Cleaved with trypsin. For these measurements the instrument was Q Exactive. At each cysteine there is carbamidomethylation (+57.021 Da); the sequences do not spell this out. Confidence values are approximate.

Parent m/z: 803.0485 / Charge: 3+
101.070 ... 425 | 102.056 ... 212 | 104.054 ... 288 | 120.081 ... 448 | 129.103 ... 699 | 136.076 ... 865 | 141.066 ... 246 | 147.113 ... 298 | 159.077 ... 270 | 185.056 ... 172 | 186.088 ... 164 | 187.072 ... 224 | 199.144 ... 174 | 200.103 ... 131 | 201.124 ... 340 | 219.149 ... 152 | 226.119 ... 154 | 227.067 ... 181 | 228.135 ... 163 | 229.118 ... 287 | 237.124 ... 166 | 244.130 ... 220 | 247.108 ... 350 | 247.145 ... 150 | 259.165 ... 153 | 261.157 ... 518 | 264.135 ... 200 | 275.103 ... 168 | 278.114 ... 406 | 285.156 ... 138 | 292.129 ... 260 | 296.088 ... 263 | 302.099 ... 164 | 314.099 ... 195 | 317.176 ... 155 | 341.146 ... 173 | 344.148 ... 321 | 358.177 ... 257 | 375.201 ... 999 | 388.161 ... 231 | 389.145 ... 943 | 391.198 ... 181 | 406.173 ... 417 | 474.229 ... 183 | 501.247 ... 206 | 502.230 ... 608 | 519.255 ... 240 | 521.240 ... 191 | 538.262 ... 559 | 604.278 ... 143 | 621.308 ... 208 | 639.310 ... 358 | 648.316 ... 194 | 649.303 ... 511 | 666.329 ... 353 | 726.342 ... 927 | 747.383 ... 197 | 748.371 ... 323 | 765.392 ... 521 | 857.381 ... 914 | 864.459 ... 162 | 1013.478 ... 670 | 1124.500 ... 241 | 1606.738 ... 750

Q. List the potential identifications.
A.
1. QYNLFVVEDSAQGVMSTYNNK (99%)

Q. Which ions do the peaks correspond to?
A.
* 147.11 = y1
* 261.16 = y2
* 375.20 = y3
* 538.26 = y4
* 639.31 = y5
* 726.34 = y6
* 857.38 = y7
* 1013.48 = y9
* 292.13 = b2
* 406.17 = b3
* 519.26 = b4
* 666.33 = b5
* 765.39 = b6
* 864.46 = b7
* 129.10 = y1-H2O
* 244.13 = y2-NH3
* 358.18 = y3-NH3
* 521.24 = y4-NH3
* 621.31 = y5-H2O
* 1124.50 = y10-NH3
* 275.10 = b2-NH3
* 388.16 = b3-H2O
* 389.15 = b3-NH3
* 501.25 = b4-H2O
* 502.23 = b4-NH3
* 648.32 = b5-H2O
* 649.30 = b5-NH3
* 747.38 = b6-H2O
* 748.37 = b6-NH3
* 101.07 = a1
* 264.14 = a2
* 141.07 = internal SA-H2O
* 159.08 = internal SA
* 186.09 = internal QG
* 199.14 = internal VV
* 200.10 = internal AQ
* 201.12 = internal VE-CO
* 219.15 = internal FV-CO
* 228.14 = internal NL
* 229.12 = internal VE
* 247.15 = internal FV
* 278.11 = internal YN
* 285.16 = internal QGV
* 344.15 = internal VED
* 391.20 = internal YNL
* 102.06 = imm(E)
* 104.05 = imm(M)
* 120.08 = imm(F)
* 136.08 = imm(Y)

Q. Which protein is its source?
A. dTDP-4-amino-4,6-dideoxygalactose transaminase (rffA, A0AAE6ITN6, Treponema phagedenis), residues 144 to 164.

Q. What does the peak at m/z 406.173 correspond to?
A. At m/z 406.173: b3, corresponding to the first 3 residues (QYN), charge 1+.

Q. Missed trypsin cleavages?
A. There are none.